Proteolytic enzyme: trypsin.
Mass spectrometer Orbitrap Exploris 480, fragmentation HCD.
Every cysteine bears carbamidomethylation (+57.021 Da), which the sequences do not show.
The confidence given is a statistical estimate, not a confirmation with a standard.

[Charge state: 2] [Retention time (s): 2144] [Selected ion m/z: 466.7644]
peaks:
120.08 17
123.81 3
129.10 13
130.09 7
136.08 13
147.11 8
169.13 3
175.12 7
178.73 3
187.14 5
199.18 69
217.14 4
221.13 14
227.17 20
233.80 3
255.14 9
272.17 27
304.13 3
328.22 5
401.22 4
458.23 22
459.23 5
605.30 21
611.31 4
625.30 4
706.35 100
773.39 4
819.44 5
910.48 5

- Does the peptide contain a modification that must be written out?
  The answer is no.

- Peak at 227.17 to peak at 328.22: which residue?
  Delta = 101.05; match: threonine (T) (residue mass 101.05).

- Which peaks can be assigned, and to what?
  175.12,y1
272.17,y2
401.22,y3
458.23,y4
605.30,y5
706.35,y6
819.44,y7
227.17,b2
328.22,b3
255.14,y2-NH3
199.18,a2
120.08,imm F

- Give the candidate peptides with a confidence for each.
  LITFGEPR (99%)

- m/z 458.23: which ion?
  What appears at m/z 458.23 is y4, namely the last 4 residues (GEPR), charge 1+.

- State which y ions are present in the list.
  y1, y2, y3, y4, y5, y6 and y7.

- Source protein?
  Fungal lipase-type domain-containing protein (CELE_K08B12.1, O01584), residues 256 to 263.

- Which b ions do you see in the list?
  b2 and b3.